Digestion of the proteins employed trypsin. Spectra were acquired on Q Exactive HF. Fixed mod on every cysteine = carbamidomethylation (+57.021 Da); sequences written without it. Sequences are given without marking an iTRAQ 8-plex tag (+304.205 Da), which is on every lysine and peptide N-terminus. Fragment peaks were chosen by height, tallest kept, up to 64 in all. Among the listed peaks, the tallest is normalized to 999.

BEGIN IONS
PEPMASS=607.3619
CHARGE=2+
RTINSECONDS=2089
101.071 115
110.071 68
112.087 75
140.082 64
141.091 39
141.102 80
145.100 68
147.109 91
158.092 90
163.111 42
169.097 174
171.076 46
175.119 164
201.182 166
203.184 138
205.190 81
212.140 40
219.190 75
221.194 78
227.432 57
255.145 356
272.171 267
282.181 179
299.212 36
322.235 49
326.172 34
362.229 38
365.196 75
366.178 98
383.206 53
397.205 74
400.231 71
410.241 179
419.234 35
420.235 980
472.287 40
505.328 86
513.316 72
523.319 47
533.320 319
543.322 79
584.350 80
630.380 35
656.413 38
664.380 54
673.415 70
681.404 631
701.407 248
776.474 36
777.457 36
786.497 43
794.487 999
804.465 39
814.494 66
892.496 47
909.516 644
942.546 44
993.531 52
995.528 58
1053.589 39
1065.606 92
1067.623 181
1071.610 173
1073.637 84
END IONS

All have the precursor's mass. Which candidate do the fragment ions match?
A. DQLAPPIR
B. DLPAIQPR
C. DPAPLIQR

B, which is DLPAIQPR.

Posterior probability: 0.99
Assigned peaks: 175.119 y1 +R; 272.171 y2 +P; 400.231 y3 +Q; 513.316 y4 +I; 584.350 y5 +A; 681.404 y6 +P; 794.487 y7 +L; 420.235 b1 +D; 533.320 b2 +L; 630.380 b3 +P; 701.407 b4 +A; 814.494 b5 +I; 942.546 b6 +Q; 158.092 y1-NH3; 255.145 y2-NH3; 383.206 y3-NH3; 664.380 y6-NH3; 777.457 y7-NH3; 505.328 a2; 673.415 a4; 786.497 a5; 141.102 int PA-CO; 169.097 int PA; 282.181 int LPA; 410.241 int PAIQ; 101.071 immonium Q; 112.087 immonium R-NH3